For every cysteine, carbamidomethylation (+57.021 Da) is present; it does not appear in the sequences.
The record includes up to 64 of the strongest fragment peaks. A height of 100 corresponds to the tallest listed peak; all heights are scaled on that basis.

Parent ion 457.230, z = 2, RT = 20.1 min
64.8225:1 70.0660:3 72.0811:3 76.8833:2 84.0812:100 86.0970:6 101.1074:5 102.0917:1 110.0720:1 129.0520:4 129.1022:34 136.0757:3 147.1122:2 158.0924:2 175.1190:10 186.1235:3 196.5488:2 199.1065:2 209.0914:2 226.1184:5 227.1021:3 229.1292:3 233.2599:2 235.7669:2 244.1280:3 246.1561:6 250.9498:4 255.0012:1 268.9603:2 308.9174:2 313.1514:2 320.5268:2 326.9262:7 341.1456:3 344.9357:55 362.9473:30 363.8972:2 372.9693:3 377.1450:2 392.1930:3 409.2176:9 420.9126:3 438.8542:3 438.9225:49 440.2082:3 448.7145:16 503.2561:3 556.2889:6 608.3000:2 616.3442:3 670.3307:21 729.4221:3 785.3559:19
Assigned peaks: {"y1": 175.1190, "y2": 246.1561, "y3": 409.2176, "y4": 556.2889, "y5": 670.3307, "y6": 785.3559, "b2": 244.1280, "y1-NH3": 158.0924, "y2-NH3": 229.1292, "y3-NH3": 392.1930, "b2-H2O": 226.1184, "b2-NH3": 227.1021, "b3-NH3": 341.1456, "a1": 101.1074, "precursor-NH3²⁺": 448.7145, "int. DNF": 377.1450, "imm. K-NH3": 84.0812, "imm. Y": 136.0757}
ID: KDNFYAR
Estimated probability: 0.99
PTMs: none
Theoretical neutral mass: 912.4454 Da
Intensity explained: 47%
Backbone bonds with an ion: 6 of 6
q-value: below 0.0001
Protein match: Oligopeptidase F (BATR1942_03410, A0ABM5LV82)
Residues: 308-314

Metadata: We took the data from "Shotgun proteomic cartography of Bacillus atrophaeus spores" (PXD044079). Species sampled: Bacillus atrophaeus ATCC 9372. Sample conditions: strain: ATCC 9372; material: spores; extract: SDS-PAGE single band, trypsin digest. For digestion, trypsin was used. Tandem mass spectra were obtained on Q Exactive HF.